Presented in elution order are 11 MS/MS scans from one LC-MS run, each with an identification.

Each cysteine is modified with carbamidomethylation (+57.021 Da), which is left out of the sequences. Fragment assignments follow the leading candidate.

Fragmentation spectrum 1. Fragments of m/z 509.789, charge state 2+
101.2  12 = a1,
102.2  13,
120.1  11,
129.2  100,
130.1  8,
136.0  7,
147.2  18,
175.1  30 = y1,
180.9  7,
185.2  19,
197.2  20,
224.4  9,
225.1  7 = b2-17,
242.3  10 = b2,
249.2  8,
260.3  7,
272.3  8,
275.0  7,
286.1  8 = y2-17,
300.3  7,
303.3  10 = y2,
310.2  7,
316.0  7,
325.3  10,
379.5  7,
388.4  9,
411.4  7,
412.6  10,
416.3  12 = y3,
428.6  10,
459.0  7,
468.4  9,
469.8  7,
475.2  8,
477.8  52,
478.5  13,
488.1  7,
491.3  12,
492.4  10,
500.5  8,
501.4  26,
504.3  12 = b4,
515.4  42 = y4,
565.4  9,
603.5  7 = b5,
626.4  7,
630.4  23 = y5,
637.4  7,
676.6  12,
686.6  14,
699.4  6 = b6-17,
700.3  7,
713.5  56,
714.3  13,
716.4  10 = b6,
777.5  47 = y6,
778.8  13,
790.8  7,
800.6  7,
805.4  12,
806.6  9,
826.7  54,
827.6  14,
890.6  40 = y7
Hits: {"KLM(ox)DVLQR": "99%"}

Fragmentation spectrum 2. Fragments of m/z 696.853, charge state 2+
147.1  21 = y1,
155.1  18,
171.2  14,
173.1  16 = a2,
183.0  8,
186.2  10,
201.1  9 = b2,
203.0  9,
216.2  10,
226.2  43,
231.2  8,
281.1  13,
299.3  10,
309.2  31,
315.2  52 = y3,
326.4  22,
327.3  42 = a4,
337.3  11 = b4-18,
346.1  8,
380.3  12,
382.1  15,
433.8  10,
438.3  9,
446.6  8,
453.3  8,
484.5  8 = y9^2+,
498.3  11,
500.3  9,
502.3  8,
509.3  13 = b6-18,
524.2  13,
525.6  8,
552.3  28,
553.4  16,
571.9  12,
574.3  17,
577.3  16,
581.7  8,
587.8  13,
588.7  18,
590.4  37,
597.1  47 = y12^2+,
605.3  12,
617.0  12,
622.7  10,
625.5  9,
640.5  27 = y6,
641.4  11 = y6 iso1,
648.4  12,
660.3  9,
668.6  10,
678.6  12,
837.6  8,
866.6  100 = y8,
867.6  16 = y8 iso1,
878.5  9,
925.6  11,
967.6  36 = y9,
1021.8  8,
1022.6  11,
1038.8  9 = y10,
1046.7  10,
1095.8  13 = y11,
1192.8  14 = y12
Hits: {"EAPGATPEPEVPAK": "99%"}

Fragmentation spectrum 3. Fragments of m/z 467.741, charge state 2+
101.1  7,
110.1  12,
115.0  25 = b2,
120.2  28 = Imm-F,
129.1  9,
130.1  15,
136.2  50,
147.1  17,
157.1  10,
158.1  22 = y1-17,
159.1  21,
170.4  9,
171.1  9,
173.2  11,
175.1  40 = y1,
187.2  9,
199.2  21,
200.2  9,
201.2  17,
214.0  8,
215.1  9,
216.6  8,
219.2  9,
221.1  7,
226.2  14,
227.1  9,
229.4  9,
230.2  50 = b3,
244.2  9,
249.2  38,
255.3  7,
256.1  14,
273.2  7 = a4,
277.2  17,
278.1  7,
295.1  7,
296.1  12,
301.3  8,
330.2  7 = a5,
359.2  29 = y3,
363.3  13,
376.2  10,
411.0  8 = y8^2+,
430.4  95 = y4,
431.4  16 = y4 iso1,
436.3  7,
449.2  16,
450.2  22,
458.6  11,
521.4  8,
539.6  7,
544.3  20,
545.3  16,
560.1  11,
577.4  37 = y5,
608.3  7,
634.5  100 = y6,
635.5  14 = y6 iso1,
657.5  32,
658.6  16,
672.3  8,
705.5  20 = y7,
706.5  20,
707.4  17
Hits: {"GGDAGFAALR": "99%"}

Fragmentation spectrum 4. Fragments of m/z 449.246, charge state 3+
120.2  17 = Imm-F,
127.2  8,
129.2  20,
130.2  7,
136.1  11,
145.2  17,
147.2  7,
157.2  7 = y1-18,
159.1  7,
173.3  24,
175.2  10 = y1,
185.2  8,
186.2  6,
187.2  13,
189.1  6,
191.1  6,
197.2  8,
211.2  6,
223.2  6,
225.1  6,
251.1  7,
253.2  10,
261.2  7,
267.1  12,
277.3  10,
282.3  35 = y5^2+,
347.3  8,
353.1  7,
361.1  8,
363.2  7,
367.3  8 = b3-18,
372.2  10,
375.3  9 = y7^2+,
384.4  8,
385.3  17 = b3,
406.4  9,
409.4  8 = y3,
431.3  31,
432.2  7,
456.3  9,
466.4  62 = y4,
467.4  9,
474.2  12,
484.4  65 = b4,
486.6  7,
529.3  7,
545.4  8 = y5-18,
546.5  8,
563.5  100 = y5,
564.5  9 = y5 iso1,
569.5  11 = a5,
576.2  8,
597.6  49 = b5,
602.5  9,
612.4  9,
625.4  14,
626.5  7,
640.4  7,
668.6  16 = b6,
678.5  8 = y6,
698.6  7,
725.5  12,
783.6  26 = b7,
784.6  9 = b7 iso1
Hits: {"RVEVLADPGSFR": "99%"}

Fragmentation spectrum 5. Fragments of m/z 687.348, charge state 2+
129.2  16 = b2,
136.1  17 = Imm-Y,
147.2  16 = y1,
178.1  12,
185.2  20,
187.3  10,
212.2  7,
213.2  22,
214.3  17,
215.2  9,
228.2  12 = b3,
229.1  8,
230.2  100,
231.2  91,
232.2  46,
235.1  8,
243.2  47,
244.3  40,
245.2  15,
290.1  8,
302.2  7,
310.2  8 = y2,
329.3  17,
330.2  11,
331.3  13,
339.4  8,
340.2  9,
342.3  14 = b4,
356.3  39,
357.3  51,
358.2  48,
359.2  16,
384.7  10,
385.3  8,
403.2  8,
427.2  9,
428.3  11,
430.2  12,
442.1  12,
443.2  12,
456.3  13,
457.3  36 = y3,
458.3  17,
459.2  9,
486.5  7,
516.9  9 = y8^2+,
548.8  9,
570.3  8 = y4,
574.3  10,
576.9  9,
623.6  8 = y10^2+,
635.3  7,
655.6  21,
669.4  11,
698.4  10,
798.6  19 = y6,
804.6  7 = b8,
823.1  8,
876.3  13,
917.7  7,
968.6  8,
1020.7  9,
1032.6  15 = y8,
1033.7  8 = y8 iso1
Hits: {"GAVNPHDLLM(ox)YK": "90%"}

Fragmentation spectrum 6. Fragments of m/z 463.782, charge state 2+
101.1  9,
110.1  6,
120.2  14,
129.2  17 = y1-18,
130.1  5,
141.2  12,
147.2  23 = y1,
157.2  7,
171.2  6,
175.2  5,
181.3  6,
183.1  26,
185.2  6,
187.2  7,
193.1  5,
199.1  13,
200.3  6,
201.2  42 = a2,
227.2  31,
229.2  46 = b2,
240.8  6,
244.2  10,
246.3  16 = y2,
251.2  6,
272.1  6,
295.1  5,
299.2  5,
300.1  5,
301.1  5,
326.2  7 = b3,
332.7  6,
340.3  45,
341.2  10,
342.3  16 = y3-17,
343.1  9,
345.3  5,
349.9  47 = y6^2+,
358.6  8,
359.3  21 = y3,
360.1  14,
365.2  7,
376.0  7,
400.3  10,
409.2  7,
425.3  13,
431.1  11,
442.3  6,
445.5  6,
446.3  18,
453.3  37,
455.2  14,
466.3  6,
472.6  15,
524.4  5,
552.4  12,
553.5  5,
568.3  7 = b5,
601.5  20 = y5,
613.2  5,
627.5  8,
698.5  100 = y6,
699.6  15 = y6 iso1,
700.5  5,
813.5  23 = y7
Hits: {"IDPELIVK": "99%"}

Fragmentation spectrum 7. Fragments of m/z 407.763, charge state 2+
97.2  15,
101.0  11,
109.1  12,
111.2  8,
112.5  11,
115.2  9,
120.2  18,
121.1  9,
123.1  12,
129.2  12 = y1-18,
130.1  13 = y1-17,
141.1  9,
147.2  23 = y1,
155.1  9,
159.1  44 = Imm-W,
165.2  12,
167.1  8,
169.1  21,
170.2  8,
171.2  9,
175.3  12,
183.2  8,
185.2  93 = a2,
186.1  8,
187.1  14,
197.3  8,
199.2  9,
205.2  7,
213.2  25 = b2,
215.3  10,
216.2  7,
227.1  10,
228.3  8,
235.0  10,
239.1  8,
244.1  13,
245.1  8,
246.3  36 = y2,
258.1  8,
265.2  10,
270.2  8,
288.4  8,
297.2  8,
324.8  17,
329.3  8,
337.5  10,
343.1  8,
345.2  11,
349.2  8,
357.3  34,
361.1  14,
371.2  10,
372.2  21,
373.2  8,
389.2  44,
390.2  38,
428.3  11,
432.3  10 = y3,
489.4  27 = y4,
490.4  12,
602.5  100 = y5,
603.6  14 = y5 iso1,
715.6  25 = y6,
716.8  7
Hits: {"VLLGWVK": "99%"}

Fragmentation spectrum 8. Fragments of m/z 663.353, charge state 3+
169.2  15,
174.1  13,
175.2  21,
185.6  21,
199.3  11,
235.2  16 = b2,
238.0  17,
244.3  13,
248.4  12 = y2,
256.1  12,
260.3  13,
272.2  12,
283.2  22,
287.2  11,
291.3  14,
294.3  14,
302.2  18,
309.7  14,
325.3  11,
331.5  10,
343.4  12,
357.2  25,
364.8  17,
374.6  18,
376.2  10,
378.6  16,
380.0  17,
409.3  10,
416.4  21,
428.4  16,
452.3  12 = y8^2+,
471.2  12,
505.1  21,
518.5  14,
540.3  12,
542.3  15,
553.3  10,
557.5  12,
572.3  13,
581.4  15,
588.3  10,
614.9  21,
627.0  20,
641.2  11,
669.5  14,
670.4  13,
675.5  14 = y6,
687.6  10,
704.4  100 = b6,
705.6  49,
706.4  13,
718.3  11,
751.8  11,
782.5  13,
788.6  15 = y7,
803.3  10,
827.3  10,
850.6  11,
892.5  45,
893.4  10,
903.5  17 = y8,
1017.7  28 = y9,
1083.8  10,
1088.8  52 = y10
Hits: {"HPLIENPVANDIQLGETK": "90%"}

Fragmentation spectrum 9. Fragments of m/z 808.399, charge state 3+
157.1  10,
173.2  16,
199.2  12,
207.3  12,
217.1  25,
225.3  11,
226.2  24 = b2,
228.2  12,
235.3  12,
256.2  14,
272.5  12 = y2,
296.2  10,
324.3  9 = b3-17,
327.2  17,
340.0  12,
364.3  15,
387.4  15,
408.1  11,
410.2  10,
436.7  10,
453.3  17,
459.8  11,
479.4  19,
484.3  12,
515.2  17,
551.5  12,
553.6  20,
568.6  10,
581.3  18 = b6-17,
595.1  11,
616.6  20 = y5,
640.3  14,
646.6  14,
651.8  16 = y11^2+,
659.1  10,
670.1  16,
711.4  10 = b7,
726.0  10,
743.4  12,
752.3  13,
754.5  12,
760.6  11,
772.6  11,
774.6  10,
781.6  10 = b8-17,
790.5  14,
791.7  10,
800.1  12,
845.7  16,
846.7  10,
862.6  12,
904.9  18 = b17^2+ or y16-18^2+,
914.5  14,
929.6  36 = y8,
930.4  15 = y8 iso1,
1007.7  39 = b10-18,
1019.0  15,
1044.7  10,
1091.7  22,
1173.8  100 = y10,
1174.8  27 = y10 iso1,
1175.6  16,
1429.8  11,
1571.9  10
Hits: {"QPDLGSLSINPQPFPTDQDTPR": "90%"}

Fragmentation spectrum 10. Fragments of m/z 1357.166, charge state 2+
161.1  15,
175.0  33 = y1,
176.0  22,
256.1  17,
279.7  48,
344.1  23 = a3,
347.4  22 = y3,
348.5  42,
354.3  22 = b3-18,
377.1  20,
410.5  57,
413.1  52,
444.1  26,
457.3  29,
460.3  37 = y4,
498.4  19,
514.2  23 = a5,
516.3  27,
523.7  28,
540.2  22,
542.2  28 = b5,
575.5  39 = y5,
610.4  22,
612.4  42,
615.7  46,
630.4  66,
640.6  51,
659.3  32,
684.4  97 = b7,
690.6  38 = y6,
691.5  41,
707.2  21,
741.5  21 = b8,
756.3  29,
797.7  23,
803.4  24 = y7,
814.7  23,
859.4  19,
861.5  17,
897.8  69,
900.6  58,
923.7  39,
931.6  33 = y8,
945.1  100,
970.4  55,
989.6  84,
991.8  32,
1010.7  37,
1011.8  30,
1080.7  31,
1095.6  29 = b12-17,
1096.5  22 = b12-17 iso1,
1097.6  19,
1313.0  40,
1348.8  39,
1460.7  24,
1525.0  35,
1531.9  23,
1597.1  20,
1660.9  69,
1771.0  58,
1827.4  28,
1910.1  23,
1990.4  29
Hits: {"IEEVAAAGGEQGATEALQGQIDDLTAR": "90%"}

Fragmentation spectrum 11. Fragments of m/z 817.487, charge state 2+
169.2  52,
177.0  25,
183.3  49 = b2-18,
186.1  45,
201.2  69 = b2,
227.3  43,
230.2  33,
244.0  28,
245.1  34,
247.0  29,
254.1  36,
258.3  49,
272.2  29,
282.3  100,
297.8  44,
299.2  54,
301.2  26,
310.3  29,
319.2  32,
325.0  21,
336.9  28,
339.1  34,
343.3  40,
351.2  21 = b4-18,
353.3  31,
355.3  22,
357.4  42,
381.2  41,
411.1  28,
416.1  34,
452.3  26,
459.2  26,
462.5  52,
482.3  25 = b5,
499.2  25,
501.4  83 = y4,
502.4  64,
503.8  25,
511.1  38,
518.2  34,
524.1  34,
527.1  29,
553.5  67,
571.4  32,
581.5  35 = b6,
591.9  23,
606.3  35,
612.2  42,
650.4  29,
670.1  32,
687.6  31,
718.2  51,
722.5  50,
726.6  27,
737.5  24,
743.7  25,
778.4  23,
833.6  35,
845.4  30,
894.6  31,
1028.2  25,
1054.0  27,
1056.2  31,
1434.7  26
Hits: {"VTPAIVAPTALVPWAK": "90%"}

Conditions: Taxon: Deinococcus radiodurans R1 = ATCC 13939 = DSM 20539. Sample details: strain: R1 (ATCC 13939); material: whole-cell lysate; genotype: wild type; treatment: 8-oxoG-modified RNA bait; medium: TGY; time: harvested at OD600 0.8; extract: RNA affinity pull-down eluate. Digestion was done with trypsin. Spectra were acquired by HCD fragmentation. Fragments were measured at unit resolution, so match them within 0.5 m/z.